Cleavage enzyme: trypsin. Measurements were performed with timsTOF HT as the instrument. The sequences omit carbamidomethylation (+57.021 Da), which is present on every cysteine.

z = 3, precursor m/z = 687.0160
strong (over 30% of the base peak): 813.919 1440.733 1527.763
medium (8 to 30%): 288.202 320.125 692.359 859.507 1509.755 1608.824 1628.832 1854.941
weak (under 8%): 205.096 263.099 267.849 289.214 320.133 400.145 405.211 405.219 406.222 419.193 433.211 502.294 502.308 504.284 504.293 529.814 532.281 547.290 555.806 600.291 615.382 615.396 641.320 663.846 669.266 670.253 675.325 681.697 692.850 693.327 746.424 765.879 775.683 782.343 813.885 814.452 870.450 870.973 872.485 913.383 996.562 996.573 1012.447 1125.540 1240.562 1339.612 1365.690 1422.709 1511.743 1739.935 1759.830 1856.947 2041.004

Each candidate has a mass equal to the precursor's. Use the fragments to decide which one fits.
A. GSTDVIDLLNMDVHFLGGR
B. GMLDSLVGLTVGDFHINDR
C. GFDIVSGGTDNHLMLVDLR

Select C (GFDIVSGGTDNHLMLVDLR). Matched b and y ion counts: 0 for A, 0 for B and 19 for C.

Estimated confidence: 0.99
Ions assigned:
205.096: b2
288.202: y2
320.125: b3
405.211: a4
433.211: b4
502.294: y4
504.284: a5
532.281: b5
547.290: y9-NH3++
555.806: y9++
615.382: y5
663.846: y11++
692.359: y12++
746.424: y6
813.919: y15++
859.507: y7
870.450: y16++
996.562: y8
1365.690: y12-H2O
1422.709: y13-H2O
1440.733: y13
1509.755: y14-H2O
1527.763: y14
1608.824: y15-H2O
1739.935: y16
1854.941: y17